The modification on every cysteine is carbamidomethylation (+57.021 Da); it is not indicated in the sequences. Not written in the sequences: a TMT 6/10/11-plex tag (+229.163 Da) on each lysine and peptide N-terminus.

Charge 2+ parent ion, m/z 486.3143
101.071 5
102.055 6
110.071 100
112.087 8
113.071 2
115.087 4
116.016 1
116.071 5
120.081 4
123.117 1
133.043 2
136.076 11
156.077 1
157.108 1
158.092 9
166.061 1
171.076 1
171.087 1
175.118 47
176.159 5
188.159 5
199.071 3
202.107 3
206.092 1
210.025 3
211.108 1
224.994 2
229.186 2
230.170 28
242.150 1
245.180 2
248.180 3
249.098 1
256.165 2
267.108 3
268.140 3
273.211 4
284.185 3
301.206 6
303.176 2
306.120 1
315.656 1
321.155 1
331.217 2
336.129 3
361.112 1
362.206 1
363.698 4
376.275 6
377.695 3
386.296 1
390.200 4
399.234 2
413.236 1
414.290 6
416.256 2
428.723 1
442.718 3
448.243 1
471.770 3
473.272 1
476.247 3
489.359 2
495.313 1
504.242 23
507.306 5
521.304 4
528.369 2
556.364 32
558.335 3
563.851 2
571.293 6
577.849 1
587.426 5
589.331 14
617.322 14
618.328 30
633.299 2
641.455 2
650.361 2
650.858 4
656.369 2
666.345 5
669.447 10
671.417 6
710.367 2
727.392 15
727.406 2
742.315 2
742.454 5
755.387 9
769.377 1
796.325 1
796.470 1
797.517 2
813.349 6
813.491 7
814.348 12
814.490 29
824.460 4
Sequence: ALAAIQR
Probability: 0.45
Runners-up: ALAALQR (prob. 0.45)
I/L variants: identical fragment masses.
Assigned peaks for the leading candidate: 101.071 imm(Q), 112.087 imm(R-NH3), 157.108 y1-H2O, 158.092 y1-NH3, 175.118 y1, 230.170 whole tag, 256.165 int LAA, 273.211 a1, 301.206 b1, 303.176 y2, 386.296 a2, 399.234 y3-NH3, 414.290 b2, 416.256 y3, 528.369 a4, 556.364 b4, 558.335 y5, 641.455 a5, 669.447 b5, 671.417 y6

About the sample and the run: The sample analysed here came from Nematostella vectensis. Recorded for this sample: material: decellularized mesoglea (extracellular matrix). Protein cleavage by trypsin. Analysis was carried out on Q Exactive.